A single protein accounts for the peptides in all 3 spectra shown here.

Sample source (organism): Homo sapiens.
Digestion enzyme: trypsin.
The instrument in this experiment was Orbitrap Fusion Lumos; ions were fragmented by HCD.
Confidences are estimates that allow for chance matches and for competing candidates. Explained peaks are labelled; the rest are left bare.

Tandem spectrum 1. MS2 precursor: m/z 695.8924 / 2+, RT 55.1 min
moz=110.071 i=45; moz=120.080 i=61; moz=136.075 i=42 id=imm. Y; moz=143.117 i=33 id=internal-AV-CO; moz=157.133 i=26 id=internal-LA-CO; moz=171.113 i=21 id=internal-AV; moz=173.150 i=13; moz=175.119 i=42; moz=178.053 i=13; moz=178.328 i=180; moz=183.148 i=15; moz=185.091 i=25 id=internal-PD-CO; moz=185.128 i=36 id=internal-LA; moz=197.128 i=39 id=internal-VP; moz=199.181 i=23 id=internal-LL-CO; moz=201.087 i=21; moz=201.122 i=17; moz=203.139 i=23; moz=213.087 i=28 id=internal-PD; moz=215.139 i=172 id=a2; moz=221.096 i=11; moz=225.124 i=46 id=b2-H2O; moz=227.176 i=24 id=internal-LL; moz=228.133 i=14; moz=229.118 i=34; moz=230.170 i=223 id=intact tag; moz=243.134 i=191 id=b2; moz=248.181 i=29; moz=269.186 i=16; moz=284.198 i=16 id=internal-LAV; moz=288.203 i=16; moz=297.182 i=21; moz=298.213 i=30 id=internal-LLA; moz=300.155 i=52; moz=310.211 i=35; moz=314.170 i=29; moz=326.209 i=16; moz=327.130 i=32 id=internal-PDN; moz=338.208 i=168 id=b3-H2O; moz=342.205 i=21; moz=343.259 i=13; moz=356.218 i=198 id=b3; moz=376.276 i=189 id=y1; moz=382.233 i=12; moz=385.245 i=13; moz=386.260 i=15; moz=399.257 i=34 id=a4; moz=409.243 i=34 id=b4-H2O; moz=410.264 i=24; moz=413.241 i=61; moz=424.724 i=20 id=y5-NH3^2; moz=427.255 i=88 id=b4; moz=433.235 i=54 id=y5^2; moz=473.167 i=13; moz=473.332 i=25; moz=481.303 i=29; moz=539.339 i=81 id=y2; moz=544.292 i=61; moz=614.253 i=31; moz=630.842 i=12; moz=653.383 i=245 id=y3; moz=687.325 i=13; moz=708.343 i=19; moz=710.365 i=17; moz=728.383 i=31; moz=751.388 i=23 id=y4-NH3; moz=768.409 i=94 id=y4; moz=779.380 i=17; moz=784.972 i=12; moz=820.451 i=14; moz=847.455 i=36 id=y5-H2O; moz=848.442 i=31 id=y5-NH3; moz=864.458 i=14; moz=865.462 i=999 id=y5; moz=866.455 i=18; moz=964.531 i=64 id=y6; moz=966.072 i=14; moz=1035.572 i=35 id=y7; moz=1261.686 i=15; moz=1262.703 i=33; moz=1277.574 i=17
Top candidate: ELLAVPDNYK(tmt)
Confidence: 99%

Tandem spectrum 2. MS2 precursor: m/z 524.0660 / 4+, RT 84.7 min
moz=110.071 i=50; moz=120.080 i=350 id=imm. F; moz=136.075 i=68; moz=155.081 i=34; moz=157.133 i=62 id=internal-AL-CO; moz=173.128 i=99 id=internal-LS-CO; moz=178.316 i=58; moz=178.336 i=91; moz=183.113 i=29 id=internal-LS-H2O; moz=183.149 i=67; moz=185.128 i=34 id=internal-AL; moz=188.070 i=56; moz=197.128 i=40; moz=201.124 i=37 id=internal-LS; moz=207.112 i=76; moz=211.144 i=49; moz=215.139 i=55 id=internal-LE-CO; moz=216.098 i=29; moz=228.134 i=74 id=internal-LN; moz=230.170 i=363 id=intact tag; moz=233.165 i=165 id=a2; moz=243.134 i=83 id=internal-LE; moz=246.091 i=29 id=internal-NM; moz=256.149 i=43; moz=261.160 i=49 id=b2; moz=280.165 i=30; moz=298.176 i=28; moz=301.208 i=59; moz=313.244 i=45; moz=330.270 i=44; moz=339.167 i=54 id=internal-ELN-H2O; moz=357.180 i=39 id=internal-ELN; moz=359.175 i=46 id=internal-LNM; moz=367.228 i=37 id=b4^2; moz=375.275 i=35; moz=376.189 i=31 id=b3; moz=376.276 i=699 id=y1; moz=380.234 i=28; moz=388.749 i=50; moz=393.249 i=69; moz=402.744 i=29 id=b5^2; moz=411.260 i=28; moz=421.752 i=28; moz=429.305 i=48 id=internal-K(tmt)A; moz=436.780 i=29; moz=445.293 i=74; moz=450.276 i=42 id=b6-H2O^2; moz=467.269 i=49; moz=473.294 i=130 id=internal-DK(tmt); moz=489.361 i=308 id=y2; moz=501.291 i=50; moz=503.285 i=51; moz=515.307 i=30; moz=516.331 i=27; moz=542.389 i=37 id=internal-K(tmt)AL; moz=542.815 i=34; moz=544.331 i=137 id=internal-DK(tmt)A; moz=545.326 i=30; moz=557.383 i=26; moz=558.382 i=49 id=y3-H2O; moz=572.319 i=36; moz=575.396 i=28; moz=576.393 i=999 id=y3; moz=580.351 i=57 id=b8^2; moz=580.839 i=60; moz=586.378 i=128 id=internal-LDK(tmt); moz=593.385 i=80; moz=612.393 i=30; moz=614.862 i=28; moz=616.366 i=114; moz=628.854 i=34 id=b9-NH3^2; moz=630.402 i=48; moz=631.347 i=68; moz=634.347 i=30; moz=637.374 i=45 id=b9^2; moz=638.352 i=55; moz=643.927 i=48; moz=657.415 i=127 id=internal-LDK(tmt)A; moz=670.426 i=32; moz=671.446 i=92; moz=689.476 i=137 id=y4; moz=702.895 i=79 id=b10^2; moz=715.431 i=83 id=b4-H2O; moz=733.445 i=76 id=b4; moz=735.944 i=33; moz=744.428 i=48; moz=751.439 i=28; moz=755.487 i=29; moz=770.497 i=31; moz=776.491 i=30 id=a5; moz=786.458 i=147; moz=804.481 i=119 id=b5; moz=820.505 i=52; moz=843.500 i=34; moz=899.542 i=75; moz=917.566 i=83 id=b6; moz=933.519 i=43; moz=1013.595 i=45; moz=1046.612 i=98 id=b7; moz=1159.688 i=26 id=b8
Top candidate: FLDK(tmt)ALELNMLSLK(tmt)
Confidence: 99%

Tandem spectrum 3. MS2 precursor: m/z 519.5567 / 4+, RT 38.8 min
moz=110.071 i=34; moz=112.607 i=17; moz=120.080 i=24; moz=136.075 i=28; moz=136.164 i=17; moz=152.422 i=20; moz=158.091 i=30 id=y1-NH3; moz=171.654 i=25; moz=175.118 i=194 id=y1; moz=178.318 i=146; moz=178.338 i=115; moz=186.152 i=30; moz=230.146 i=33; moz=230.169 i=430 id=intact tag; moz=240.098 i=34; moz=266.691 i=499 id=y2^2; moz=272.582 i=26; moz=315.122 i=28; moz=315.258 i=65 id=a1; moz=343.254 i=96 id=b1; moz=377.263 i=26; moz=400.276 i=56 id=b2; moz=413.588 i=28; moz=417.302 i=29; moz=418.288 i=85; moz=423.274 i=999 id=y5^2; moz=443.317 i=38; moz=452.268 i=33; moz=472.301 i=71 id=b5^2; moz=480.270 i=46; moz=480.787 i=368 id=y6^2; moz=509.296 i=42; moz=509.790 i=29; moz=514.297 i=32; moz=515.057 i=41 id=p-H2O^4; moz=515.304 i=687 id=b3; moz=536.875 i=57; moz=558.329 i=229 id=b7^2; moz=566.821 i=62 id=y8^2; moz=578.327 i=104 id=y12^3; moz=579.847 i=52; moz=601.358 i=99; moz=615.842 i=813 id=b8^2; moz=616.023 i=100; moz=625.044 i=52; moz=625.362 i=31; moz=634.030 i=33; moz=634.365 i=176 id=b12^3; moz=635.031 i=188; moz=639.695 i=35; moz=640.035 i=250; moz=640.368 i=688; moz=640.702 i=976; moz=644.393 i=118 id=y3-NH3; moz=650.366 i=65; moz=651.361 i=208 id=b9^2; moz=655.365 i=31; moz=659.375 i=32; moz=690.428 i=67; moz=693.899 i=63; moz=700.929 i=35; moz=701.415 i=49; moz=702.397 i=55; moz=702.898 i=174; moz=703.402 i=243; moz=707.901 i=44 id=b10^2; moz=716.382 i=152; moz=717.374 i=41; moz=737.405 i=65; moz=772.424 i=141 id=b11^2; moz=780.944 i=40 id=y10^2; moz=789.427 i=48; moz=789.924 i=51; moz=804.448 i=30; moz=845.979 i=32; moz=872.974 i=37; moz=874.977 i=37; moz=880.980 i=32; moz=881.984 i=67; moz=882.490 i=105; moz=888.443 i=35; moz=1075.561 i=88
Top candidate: (tmt)-IGN(deam)AK(tmt)GDDALEK(tmt)R
Confidence: 99%

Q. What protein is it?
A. Phosphoserine aminotransferase (PSAT1, Q9Y617).

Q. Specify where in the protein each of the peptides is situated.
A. ELLAVPDNYK (62-71), IGNAKGDDALEKR (307-319), FLDKALELNMLSLK (320-333).

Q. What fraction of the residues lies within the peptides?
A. 37 of 370 amino acid residues (10%).